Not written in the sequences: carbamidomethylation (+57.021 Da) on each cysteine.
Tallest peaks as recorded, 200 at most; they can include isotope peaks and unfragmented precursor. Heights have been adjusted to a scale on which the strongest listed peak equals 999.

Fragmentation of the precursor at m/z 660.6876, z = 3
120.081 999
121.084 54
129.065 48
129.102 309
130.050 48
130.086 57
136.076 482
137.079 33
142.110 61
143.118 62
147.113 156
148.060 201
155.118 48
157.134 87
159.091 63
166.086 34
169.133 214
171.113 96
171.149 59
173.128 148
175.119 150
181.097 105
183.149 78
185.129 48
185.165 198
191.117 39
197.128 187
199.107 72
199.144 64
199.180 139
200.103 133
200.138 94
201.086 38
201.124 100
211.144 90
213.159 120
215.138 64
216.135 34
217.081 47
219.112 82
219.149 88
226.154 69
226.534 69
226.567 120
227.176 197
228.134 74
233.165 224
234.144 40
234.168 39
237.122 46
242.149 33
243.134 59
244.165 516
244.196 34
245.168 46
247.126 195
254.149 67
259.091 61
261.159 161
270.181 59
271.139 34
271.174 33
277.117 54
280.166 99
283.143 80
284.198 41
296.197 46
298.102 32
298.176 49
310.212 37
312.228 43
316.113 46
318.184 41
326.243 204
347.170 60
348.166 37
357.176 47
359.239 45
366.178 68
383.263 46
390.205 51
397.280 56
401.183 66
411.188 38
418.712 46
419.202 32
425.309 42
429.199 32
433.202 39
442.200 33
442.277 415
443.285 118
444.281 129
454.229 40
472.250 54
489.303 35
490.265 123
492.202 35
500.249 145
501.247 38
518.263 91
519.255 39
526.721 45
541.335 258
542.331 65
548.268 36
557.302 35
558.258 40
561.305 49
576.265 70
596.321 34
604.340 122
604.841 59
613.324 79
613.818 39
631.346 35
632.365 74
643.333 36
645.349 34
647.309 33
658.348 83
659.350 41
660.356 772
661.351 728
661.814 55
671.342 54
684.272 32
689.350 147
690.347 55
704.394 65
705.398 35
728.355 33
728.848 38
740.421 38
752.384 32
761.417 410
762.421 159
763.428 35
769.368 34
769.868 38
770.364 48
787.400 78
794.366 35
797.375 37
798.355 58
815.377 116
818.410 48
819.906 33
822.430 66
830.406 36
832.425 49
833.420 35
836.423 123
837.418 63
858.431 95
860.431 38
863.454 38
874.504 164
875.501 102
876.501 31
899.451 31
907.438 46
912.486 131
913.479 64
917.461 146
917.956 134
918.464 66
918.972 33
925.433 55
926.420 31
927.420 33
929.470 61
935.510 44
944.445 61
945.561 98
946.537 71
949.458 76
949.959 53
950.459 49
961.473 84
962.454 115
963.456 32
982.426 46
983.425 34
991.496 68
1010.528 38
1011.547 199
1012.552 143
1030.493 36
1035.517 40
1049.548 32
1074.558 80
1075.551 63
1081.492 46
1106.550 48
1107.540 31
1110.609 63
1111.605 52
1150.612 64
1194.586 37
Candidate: LFEEGIFAQAIGYPTVPK
Conf.: almost certain, 99%
Modifications: none | Chemical formula: C95H142N20O26 | Calculated monoisotopic mass: 1979.0404 Da | Error: +0.3 ppm | Intensity explained: 35% | Backbone bonds with an ion: 13 of 17 | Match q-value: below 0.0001 | Protein: 8-amino-7-ketopelargonate synthase (Ferpe_1636, H9UDV1) | Taxon: Fervidobacterium pennivorans | Measured neutral mass: 1979.041 Da
Assigned peaks:
Imm-F	120.081
a6+	661.351
y2+	244.165
Imm-Y	136.076
y7+	761.417
y1-H2O+	129.102
y5+	541.335
a2+	233.165
y8+	874.504
b2+	261.159
y7+ isotope	762.421
y1+	147.113
b6+	689.350
y4+	444.281
b7+	836.423
y8+ isotope	875.501
PTV-H2O internal	280.166
b5+	576.265
y2-H2O+	226.154
y6+	704.394
FAQ internal	347.170
y1-NH3+	130.086
Imm-F isotope	121.084
b6-H2O+	671.342
b3+	390.205
PTV internal	298.176
b7-H2O+	818.410
b10+	1106.550
y2+ isotope	245.168
EEG internal	316.113
GIF internal	318.184
b5-H2O+	558.258
b9+	1035.517
a2+ isotope	234.168
a5+	548.268
y6+ isotope	705.398
y7+ 2nd isotope	763.428
AQA internal	271.139
y5++	271.174
Imm-Y isotope	137.079
AIG internal	242.149
EEGI internal	429.199
EEG-H2O internal	298.102
y8+ 2nd isotope	876.501

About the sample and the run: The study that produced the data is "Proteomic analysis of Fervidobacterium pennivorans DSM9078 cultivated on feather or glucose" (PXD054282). Sampled organism(s): Fervidobacterium pennivorans DSM 9078. The sample: strain: DSM 9078; genome: CP003260. The protease here was trypsin. Acquired on Orbitrap Exploris 480.